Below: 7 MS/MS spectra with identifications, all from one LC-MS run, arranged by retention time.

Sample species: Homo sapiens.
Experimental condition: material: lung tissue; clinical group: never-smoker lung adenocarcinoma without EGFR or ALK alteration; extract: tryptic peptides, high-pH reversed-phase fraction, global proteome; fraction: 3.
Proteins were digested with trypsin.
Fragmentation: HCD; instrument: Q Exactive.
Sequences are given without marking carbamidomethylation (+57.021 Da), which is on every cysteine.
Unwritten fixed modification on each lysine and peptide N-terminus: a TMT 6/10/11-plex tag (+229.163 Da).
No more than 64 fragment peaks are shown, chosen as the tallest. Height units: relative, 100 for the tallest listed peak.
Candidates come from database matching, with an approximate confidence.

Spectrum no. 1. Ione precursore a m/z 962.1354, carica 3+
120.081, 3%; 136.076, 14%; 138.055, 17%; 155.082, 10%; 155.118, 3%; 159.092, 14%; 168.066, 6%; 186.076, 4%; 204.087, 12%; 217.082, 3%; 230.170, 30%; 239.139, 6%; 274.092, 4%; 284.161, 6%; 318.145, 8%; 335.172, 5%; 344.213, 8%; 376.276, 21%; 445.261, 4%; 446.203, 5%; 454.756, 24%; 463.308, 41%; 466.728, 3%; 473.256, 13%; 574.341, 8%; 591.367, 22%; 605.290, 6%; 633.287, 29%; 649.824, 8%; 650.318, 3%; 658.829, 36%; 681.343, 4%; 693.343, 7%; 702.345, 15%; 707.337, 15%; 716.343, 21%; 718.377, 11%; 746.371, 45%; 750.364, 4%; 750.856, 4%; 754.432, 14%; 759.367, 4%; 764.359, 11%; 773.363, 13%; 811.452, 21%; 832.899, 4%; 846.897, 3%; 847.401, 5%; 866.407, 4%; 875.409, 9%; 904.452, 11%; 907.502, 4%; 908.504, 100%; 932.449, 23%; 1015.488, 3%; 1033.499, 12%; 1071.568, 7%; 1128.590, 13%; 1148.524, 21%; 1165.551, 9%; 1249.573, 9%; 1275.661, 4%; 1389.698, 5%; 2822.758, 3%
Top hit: NECLWTDM[Oxidation]LSNFGYPGYQSK
Estimated confidence: 90%
Precursor error: +8.0 ppm
Explained intensity: 68%
Order not fixed by the main ion series: M8-S10
Marked peaks: 908.504 [y6+] | 746.371 [b4+] | 463.308 [y2+] | 230.170 [whole tag] | 633.287 [b3+] | 454.756 [y6++] | 932.449 [b5+] | 591.367 [y3+] | 811.452 [y5+] | 376.276 [y1+] | 1148.524 [b7+] | 754.432 [y4+] | 159.092 [imm(W)] | 136.076 [imm(Y)] | 473.256 [b2+] | 1128.590 [y8+] | 1033.499 [b6+] | 718.377 [a4+] | 904.452 [a5+] | 155.082 [int. PG] | 344.213 [b1+] | 318.145 [int. GYP] | 574.341 [y3-NH3+] | 1071.568 [y7+] | 605.290 [a3+] | 1389.698 [y10+] | 446.203 [int. PGYQ] | 1275.661 [y9+] | 445.261 [a2+] | 217.082 [int. TD] | 120.081 [imm(F)] | 1015.488 [b6-H2O+]

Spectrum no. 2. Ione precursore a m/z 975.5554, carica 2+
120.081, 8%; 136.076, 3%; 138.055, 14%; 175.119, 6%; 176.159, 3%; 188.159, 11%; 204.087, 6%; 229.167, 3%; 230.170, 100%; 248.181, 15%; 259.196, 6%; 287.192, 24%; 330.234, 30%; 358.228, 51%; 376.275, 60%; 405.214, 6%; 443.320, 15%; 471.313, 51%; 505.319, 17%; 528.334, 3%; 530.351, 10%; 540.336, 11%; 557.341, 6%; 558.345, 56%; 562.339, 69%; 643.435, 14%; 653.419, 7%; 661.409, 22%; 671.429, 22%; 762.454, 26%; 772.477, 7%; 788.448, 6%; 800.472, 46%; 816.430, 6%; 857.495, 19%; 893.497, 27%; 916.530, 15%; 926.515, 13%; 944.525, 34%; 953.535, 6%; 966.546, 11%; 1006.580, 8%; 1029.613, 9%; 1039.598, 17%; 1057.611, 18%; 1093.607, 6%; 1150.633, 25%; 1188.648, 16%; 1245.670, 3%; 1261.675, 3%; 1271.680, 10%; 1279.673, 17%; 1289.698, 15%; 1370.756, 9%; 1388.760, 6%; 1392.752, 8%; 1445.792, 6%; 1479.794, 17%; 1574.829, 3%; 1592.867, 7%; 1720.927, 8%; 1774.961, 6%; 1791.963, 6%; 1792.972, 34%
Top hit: GALSLQ[Deamidated]GSIMTVGEK
Estimated confidence: 99%
Precursor error: +2.7 ppm
Explained intensity: 86%
Order not fixed by the main ion series: none
Marked peaks: 230.170 [whole tag] | 562.339 [y3+] | 376.275 [y1+] | 558.345 [b4+] | 471.313 [b3+] | 358.228 [b2+] | 800.472 [b6+] | 944.525 [b8+] | 330.234 [a2+] | 893.497 [y6+] | 762.454 [y5+] | 1150.633 [y9+] | 287.192 [b1+] | 661.409 [y4+] | 671.429 [b5+] | 857.495 [b7+] | 1057.611 [b9+] | 1479.794 [y12+] | 505.319 [y2+] | 1039.598 [b9-H2O+] | 1279.673 [y10+] | 1188.648 [b10+] | 443.320 [a3+] | 916.530 [a8+] | 1289.698 [b11+] | 643.435 [a5+] | 926.515 [b8-H2O+] | 540.336 [b4-H2O+] | 966.546 [precursor-H2O++] | 1271.680 [b11-H2O+] | 530.351 [a4+] | 1029.613 [a9+] | 1370.756 [b12-H2O+] | 1006.580 [y7+] | 1392.752 [y11+] | 772.477 [a6+] | 1592.867 [y13+] | 653.419 [b5-H2O+] | 1093.607 [y8+] | 1445.792 [b13+] | 259.196 [a1+] | 1388.760 [b12+] | 1261.675 [y10-H2O+] | 1574.829 [b14+]

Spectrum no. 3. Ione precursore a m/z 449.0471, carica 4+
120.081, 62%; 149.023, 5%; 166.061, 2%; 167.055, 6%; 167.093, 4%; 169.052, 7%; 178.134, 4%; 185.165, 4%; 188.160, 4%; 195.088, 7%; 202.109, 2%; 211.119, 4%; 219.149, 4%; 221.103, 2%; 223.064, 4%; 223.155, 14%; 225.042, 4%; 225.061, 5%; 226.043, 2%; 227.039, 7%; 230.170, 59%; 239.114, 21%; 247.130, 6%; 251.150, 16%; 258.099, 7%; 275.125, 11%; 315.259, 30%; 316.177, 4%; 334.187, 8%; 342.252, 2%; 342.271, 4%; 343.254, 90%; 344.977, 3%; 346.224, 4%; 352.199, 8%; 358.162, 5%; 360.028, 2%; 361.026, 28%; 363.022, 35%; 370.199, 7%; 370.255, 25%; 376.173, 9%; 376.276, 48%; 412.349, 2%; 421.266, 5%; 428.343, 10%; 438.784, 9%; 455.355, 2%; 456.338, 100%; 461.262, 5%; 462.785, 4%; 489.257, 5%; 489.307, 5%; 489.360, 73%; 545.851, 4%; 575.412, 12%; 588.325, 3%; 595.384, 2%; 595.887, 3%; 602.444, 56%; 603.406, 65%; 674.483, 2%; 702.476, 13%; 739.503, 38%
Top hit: IIFVITHHLLK picked at isotope +1
Estimated confidence: 99%
Explained intensity: 81%
Order not fixed by the main ion series: none
Marked peaks: 456.338 [b2+] | 343.254 [b1+] | 489.360 [y2+] | 603.406 [b3+] | 120.081 [imm(F)] | 230.170 [whole tag] | 602.444 [y3+] | 376.276 [y1+] | 739.503 [y4+] | 315.259 [a1+] | 370.255 [y4++] | 239.114 [int. TH] | 251.150 [int. HL] | 223.155 [int. HL-CO] | 702.476 [b4+] | 575.412 [a3+] | 275.125 [int. HH] | 428.343 [a2+] | 376.173 [int. THH] | 438.784 [y5++] | 352.199 [int. ITH] | 334.187 [int. ITH-H2O] | 247.130 [int. HH-CO] | 489.257 [int. ITHH] | 489.307 [y6++] | 358.162 [int. THH-H2O] | 211.119 [int. TH-CO] | 545.851 [y7++] | 595.887 [y8++ M+1] | 674.483 [a4+] | 221.103 [int. TH-H2O] | 595.384 [y8++]

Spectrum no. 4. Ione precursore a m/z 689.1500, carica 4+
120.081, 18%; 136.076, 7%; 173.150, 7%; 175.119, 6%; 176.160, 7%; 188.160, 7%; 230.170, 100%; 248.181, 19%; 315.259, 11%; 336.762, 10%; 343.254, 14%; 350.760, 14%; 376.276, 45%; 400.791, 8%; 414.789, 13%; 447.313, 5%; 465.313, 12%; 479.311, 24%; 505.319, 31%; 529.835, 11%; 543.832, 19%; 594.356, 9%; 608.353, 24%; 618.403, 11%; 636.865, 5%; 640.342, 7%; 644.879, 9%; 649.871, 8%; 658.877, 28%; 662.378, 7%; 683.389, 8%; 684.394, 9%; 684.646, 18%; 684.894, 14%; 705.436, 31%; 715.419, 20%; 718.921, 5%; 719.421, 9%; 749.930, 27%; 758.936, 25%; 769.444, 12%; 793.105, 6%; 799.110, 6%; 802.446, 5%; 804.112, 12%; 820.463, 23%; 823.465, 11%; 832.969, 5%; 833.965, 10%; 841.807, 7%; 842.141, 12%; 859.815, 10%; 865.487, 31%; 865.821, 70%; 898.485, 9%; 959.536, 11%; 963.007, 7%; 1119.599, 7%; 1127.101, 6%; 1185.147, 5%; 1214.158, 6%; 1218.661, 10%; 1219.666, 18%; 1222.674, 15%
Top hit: LKQEEETLSFIRDSLEK picked at isotope +1
Estimated confidence: 99%
Explained intensity: 65%
Order not fixed by the main ion series: F10-R12
Marked peaks: 230.170 [whole tag] | 376.276 [y1+] | 505.319 [y2+] | 705.436 [y4+] | 658.877 [b7++] | 749.930 [b9-H2O++] | 758.936 [b9++] | 479.311 [b4++] | 608.353 [b6++] | 820.463 [y5+] | 715.419 [b8++] | 543.832 [b5++] | 120.081 [imm(F)] | 684.646 [precursor-NH3++++] | 350.760 [b2++] | 343.254 [b1+] | 684.894 [precursor-NH3++++ M+1] | 414.789 [b3++] | 769.444 [y11++] | 804.112 [y16+++] | 959.536 [y6-NH3+] | 618.403 [y3+] | 315.259 [a1+] | 823.465 [b10-H2O++] | 833.965 [y12++] | 684.394 [precursor-H2O++++] | 898.485 [y13++] | 719.421 [y10++ M+1] | 683.389 [b13+++] | 649.871 [b7-H2O++] | 662.378 [y9++] | 963.007 [y14++] | 793.105 [b16+++] | 718.921 [y10++] | 802.446 [y5-H2O+]

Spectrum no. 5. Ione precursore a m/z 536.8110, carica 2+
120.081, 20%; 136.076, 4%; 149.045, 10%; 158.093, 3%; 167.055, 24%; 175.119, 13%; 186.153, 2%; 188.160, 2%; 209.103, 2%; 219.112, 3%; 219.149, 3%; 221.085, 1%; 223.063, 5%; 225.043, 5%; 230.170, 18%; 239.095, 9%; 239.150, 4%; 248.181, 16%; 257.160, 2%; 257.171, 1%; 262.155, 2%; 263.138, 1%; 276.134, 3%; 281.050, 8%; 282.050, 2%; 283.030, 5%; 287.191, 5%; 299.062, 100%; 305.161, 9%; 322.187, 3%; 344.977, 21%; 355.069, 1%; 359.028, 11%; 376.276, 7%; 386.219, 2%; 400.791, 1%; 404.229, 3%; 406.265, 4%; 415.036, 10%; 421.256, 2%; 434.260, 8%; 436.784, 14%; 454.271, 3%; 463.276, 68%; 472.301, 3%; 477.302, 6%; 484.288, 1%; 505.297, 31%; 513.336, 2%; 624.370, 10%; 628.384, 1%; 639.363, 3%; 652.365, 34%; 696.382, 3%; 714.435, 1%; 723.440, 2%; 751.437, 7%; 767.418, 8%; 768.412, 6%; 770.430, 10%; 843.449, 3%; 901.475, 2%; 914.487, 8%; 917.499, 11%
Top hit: GFAFVRF
Estimated confidence: 98%
Precursor error: +0.6 ppm
Explained intensity: 28%
Order not fixed by the main ion series: none
Marked peaks: 652.365 [b4+] | 505.297 [b3+] | 120.081 [imm(F)] | 230.170 [whole tag] | 624.370 [a4+] | 305.161 [y2-NH3+] | 434.260 [b2+] | 751.437 [b5+] | 477.302 [a3+] | 287.191 [b1+] | 406.265 [a2+] | 639.363 [y5+] | 454.271 [b6++] | 322.187 [y2+] | 404.229 [y3-NH3+] | 723.440 [a5+] | 421.256 [y3+]

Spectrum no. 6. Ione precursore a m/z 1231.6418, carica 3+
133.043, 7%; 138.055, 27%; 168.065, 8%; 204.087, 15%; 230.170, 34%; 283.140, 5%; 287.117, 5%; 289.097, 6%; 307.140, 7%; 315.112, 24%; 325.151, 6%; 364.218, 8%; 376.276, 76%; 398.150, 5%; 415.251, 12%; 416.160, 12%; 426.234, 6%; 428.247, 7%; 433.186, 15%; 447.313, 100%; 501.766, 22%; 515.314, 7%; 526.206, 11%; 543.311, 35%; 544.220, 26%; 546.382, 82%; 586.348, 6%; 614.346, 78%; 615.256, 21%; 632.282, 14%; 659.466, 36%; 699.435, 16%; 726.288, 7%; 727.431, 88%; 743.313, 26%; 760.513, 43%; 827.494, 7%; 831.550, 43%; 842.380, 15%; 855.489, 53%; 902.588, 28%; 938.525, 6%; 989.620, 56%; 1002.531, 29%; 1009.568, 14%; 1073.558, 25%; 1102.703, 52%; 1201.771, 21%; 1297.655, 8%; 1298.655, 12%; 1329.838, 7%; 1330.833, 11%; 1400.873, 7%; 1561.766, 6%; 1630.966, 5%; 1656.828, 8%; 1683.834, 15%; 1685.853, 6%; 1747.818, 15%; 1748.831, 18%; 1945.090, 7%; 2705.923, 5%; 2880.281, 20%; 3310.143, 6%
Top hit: ANQAIQM[Oxidation]ACQSLGEPGCTQAQVLSAATIVAK picked at isotope +2
Estimated confidence: 98%
Explained intensity: 82%
Order not fixed by the main ion series: A1-N2, C9-L12, G13-E14, P15-Q19
Marked peaks: 447.313 [y2+] | 727.431 [b5+] | 546.382 [y3+] | 614.346 [b4+] | 376.276 [y1+] | 989.620 [y8+] | 855.489 [b6+] | 1102.703 [y9+] | 831.550 [y6+] | 760.513 [y5+] | 659.466 [y4+] | 543.311 [b3+] | 230.170 [whole tag] | 1002.531 [b7+] | 902.588 [y7+] | 544.220 [int. PGCTQ] | 1073.558 [b8+] | 315.112 [int. PGC] | 615.256 [int. PGCTQA] | 1201.771 [y10+] | 1748.831 [b14+ M+1] | 699.435 [a5+] | 1747.818 [b14+] | 1683.834 [b14-CH4SO+] | 1009.568 [b8-CH4SO+] | 416.160 [int. PGCT] | 415.251 [b2+] | 1298.655 [b10-CH4SO+ M+1] | 1330.833 [y11+ M+1] | 1297.655 [b10-CH4SO+] | 1400.873 [y12+] | 428.247 [int. QVLS] | 133.043 [imm(C(cam))] | 515.314 [a3+] | 1329.838 [y11+] | 827.494 [a6+] | 289.097 [int. CQ] | 586.348 [a4+] | 938.525 [b7-CH4SO+] | 1561.766 [b12+]

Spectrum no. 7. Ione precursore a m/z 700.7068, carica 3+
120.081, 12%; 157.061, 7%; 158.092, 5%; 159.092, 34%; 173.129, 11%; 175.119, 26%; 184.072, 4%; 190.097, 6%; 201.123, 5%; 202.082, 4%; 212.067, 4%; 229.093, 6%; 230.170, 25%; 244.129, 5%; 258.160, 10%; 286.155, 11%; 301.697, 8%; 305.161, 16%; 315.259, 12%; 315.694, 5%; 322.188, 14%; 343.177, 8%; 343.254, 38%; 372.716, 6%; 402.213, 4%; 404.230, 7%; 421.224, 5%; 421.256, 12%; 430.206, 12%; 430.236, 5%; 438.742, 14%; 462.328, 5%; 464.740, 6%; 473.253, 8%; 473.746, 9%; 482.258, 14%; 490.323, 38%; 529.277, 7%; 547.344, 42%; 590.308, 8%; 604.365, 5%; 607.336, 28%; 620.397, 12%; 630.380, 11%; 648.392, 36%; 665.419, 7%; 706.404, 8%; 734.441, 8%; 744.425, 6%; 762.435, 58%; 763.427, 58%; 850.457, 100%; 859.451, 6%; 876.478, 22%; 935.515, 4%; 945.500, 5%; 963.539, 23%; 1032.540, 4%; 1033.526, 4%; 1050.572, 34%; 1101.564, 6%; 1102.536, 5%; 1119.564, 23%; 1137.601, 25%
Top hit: LFGTNNSSSISGVWVFR
Estimated confidence: 99%
Precursor error: -0.8 ppm
Explained intensity: 86%
Order not fixed by the main ion series: none
Marked peaks: 850.457 [y7+] | 763.427 [y6+] | 762.435 [b5+] | 547.344 [b3+] | 343.254 [b1+] | 490.323 [b2+] | 648.392 [b4+] | 159.092 [imm(W)] | 1050.572 [y9+] | 607.336 [y4+] | 175.119 [y1+] | 230.170 [whole tag] | 1137.601 [y10+] | 963.539 [y8+] | 1119.564 [b9-H2O+] | 876.478 [b6+] | 305.161 [y2-NH3+] | 322.188 [y2+] | 120.081 [imm(F)] | 315.259 [a1+] | 430.206 [int. SGVW] | 421.256 [y3+] | 620.397 [a4+] | 286.155 [int. VW] | 173.129 [int. SI-CO] | 630.380 [b4-H2O+] | 258.160 [int. VW-CO] | 343.177 [int. GVW] | 734.441 [a5+] | 706.404 [y5+] | 590.308 [y4-NH3+] | 404.230 [y3-NH3+] | 859.451 [b6-NH3+] | 229.093 [int. NN] | 744.425 [b5-H2O+] | 158.092 [y1-NH3+] | 201.123 [int. SI] | 244.129 [int. SGV] | 462.328 [a2+] | 945.500 [b7-H2O+] | 1032.540 [b8-H2O+] | 202.082 [int. NS] | 184.072 [int. NS-H2O]